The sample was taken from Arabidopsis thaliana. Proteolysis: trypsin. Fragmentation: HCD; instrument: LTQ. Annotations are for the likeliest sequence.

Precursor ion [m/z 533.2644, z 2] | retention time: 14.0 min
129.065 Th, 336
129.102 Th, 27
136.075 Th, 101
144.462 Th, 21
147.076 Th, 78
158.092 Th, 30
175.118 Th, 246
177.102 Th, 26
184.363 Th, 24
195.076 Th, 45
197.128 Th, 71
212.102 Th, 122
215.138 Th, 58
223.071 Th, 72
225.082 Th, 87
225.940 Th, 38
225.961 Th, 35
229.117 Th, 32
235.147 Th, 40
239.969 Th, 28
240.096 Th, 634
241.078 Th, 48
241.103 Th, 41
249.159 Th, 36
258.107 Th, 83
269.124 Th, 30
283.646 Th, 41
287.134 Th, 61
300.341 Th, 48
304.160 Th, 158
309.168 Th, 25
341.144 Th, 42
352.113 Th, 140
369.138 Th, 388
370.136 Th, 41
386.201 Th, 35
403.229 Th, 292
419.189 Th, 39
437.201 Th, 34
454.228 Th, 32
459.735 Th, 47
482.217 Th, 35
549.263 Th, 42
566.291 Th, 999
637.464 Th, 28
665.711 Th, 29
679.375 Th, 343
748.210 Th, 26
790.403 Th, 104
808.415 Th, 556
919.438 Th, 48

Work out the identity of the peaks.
[(175.12, "y1 +R"), (304.16, "y2 +E"), (403.23, "y3 +V"), (566.29, "y4 +Y"), (283.65, "y4++"), (679.38, "y5 +I"), (808.42, "y6 +E"), (258.11, "b2 +EQ"), (158.09, "y1-NH3"), (287.13, "y2-NH3"), (386.20, "y3-NH3"), (549.26, "y4-NH3"), (790.40, "y6-H2O"), (459.74, "y7-H2O++"), (240.10, "b2-H2O"), (241.08, "b2-NH3"), (369.14, "b3-H2O"), (229.12, "internal VE"), (136.08, "imm Y")]

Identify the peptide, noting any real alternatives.
EQEIYVER
How sure: firm